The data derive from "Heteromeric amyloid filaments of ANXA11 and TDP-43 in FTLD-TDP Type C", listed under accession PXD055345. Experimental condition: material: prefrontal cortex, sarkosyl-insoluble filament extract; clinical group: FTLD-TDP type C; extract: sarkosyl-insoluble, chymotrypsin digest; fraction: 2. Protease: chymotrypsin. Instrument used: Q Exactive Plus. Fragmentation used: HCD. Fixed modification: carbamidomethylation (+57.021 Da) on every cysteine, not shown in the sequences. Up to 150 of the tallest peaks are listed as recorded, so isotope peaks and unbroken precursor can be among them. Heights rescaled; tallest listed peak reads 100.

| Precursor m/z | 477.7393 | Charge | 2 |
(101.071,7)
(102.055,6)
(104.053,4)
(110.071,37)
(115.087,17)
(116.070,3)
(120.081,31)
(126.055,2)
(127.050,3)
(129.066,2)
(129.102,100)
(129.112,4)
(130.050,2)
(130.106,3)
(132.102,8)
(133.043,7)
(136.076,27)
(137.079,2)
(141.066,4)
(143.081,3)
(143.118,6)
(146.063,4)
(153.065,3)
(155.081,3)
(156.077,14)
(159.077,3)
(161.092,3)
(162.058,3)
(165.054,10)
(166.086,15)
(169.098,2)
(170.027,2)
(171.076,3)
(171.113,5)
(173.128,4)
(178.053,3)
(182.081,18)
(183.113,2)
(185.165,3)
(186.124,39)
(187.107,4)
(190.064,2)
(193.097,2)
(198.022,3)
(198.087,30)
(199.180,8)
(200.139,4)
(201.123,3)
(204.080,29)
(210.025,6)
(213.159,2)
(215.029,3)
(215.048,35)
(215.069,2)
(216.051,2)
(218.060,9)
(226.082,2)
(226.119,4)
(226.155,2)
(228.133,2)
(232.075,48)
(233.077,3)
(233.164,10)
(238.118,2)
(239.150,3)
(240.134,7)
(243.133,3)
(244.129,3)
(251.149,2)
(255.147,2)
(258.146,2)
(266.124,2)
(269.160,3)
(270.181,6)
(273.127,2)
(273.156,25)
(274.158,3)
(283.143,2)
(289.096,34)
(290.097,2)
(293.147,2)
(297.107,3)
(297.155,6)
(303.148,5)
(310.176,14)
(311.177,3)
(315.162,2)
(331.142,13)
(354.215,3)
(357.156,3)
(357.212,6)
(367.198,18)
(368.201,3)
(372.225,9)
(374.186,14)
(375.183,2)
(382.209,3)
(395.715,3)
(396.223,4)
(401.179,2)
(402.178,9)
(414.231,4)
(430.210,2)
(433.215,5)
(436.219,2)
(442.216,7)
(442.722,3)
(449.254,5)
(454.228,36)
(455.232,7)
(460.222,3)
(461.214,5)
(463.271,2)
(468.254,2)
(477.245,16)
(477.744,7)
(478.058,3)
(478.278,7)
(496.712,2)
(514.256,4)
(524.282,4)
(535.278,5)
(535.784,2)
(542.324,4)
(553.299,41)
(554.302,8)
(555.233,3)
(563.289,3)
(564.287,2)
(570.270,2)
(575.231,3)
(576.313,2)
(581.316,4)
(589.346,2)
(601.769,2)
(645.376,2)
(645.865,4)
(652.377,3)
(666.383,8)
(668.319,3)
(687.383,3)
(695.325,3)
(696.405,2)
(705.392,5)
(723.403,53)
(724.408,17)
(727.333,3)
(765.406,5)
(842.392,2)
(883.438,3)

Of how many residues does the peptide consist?
The peptide has 9 residues.

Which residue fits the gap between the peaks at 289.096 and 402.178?
Taking the difference yields 113.082, in agreement with leucine or isoleucine (L/I), residue mass 113.084.

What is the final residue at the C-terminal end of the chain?
Y, tyrosine.

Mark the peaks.
mz,ion
182.081,y(1) +Y
310.176,y(2) +K
367.198,y(3) +G
454.228,y(4) +S
553.299,y(5) +V
666.383,y(6) +I
723.403,y(7) +G
883.438,y(8) +C
442.216,y(8)²⁺
232.075,b(2) +AC
289.096,b(3) +G
402.178,b(4) +I
293.147,y(2)-NH3
436.219,y(4)-H2O
705.392,y(7)-H2O
433.215,y(8)-H2O²⁺
570.270,b(6)-H2O
204.080,a(2)
374.186,a(4)
226.119,int(VSG-H2O)
244.129,int(VSG)
255.147,int(SGK-H2O)
270.181,int(GIV)
273.156,int(SGK)
331.142,int(CGI)
357.212,int(GIVS)
372.225,int(VSGK)
430.210,int(CGIV)
133.043,imm C(cam)
136.076,imm Y
137.079,imm Y+i
233.077,b(2)+i
274.158,int(SGK)+i
290.097,b(3)+i
311.177,y(2)+i
368.201,y(3)+i
442.722,y(8)²⁺+i
455.232,y(4)+i
554.302,y(5)+i
724.408,y(7)+i

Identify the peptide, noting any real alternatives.
ACGIVSGKY
ID confidence: 99%

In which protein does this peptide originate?
Voltage-gated potassium channel subunit beta-2 (KCNAB2, Q13303), residues 247 to 255.

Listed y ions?
y1, y2, y3, y4, y5, y6, y7 and y8.

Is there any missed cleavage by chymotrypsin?
No missed cleavages.